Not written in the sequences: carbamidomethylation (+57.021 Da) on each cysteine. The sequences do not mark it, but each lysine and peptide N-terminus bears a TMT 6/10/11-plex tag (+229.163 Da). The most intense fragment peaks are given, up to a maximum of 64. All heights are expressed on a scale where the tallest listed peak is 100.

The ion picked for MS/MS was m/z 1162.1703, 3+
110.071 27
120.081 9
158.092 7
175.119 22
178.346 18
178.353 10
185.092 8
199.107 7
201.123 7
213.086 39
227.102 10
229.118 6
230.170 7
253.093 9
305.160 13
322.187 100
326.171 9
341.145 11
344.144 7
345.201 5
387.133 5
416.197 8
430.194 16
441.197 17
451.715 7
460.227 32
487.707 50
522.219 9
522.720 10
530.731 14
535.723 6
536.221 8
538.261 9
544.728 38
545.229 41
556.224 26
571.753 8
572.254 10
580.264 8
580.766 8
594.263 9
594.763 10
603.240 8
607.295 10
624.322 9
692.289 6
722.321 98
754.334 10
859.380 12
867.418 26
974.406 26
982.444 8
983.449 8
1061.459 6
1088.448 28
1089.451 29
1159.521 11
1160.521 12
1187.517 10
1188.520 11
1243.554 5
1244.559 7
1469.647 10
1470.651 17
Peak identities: 110.071 is immonium H, 120.081 is immonium F, 158.092 is y1-NH3+, 175.119 is y1+, 185.092 is int(PD-CO), 199.107 is int(PE-CO), 201.123 is int(IS), 213.086 is int(PD), 227.102 is int(PE), 229.118 is int(DI), 230.170 is intact tag, 253.093 is int(DH), 305.160 is y2-NH3+, 322.187 is y2+, 326.171 is int(PDI), 341.145 is int(PEN), 344.144 is int(DID), 345.201 is b1+, 387.133 is int(CPE), 430.194 is b5++, 441.197 is int(PDID), 460.227 is b2+, 487.707 is b6++, 535.723 is b7-H2O++, 536.221 is b7-NH3++, 538.261 is y4+, 544.728 is b7++, 545.229 is b7++ isotope, 556.224 is int(PDIDD), 594.263 is b8++, 594.763 is b8++ isotope, 603.240 is int(PENFD), 607.295 is b3+, 722.321 is b4+, 754.334 is y6+, 859.380 is b5+, 867.418 is y7+, 974.406 is b6+, 982.444 is y8+, 983.449 is y8+ isotope, 1088.448 is b7+, 1089.451 is b7+ isotope, 1159.521 is a8+, 1160.521 is a8+ isotope, 1187.517 is b8+, 1188.520 is b8+ isotope, 1243.554 is y10+, 1244.559 is y10+ isotope, 1469.647 is y12+, 1470.651 is y12+ isotope
Assignment: DDFDHDNVPDIDDICPENFDISETDFR
How sure: high
Formula: C146[13C]4H215N36[15N]O57S
Monoisotopic mass: 3483.4888 Da
Mass error: +0.1 ppm
Share of listed intensity explained: 88%
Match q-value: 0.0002
Protein's organism: Mus musculus
Measured neutral mass: 3483.489 Da

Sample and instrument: Organisms in this study: Homo sapiens and Mus musculus. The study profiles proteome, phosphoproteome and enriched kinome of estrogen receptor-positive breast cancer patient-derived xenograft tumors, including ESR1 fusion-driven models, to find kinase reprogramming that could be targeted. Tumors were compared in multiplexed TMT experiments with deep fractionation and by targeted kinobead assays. Sample conditions: material: patient-derived xenograft tumor; clinical group: ER-positive breast cancer; fraction: 04. Digestion protease: trypsin. Precursors were fragmented using HCD; instrument: LTQ Orbitrap.